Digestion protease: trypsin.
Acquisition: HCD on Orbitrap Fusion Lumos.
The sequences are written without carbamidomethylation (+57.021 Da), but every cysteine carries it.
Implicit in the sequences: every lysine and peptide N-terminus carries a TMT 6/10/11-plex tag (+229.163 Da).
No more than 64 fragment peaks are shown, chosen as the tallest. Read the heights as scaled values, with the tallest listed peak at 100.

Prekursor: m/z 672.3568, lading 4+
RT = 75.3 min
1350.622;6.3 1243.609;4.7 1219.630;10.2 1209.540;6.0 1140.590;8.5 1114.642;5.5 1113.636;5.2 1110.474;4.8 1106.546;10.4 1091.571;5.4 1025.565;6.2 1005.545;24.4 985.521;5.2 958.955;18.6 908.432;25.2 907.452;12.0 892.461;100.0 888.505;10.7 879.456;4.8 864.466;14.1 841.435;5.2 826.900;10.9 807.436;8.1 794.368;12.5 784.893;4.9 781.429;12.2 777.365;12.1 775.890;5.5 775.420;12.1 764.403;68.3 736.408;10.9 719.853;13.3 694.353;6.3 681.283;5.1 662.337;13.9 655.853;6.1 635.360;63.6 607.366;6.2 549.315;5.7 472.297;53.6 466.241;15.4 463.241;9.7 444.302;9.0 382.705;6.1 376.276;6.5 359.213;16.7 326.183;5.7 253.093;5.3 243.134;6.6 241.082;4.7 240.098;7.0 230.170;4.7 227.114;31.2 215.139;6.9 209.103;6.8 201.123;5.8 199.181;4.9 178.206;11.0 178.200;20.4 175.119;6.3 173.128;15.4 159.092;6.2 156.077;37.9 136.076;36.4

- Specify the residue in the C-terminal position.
  H, that is, histidine.

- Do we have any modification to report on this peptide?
  No.

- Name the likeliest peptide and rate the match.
  EIYEQLLEEGIDHLLAQHVAH
Reliability: 99%

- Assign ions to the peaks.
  [(892.461, "b5+"), (764.403, "b4+"), (635.360, "b3+"), (472.297, "b2+"), (156.077, "y1+"), (136.076, "imm. Y"), (227.114, "y2+"), (1005.545, "b6+"), (359.213, "b1+"), (864.466, "a5+"), (662.337, "y6+"), (775.420, "y7+"), (736.408, "a4+"), (888.505, "y8+"), (463.241, "y4+"), (444.302, "a2+"), (1140.590, "y10+"), (215.139, "internal LE-CO"), (209.103, "y2-H2O+"), (243.134, "internal LE"), (607.366, "a3+"), (1025.565, "y9+"), (655.853, "y12++"), (326.183, "y3+"), (775.890, "y14-H2O++"), (253.093, "internal DH"), (841.435, "y15++"), (784.893, "y14++"), (230.170, "cleaved tag")]

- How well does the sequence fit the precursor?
  Referenced to the computed m/z of 672.3564, the error is +0.6 ppm.